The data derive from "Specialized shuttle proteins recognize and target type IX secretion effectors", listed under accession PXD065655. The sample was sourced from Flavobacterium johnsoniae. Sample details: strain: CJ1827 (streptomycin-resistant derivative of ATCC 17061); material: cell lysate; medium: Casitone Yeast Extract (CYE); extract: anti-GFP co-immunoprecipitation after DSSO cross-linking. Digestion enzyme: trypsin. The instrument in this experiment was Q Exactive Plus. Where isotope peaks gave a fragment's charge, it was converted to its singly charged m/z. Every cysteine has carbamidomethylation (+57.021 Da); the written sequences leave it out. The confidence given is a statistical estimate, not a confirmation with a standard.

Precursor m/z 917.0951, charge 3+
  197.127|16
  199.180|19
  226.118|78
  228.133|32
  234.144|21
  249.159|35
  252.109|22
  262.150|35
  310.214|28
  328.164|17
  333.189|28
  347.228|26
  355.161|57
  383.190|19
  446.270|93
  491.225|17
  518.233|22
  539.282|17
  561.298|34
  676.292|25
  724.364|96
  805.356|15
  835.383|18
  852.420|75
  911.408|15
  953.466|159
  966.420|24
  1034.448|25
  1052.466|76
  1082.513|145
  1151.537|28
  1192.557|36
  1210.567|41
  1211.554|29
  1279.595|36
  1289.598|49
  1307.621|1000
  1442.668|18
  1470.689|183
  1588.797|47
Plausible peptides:
  LYAQQW(+31.99)TEVQYPQETQYDLTGR	80%
  something unlisted	20%
Annotation:
  197.127|16 = ?
  199.180|19 = ?
  226.118|78 = int(PQ)
  228.133|32 = int(VQ)
  234.144|21 = ?
  249.159|35 = a2
  252.109|22 = ?
  262.150|35 = ?
  310.214|28 = ?
  328.164|17 = int(AQQ)
  333.189|28 = y3
  347.228|26 = ?
  355.161|57 = int(PQE)
  383.190|19 = ?
  446.270|93 = y4
  491.225|17 = int(YAQQ)
  518.233|22 = ?
  539.282|17 = ?
  561.298|34 = y5
  676.292|25 = ?
  724.364|96 = y6
  805.356|15 = b6-NH3
  835.383|18 = y7-NH3
  852.420|75 = y7
  911.408|15 = prec-NH3+++
  953.466|159 = y8
  966.420|24 = ?
  1034.448|25 = b8-H2O
  1052.466|76 = b8
  1082.513|145 = y9
  1151.537|28 = b9
  1192.557|36 = y10-H2O
  1210.567|41 = y10
  1211.554|29 = ?
  1279.595|36 = b10
  1289.598|49 = y11-H2O
  1307.621|1000 = y11
  1442.668|18 = b11
  1470.689|183 = y12
  1588.797|47 = ?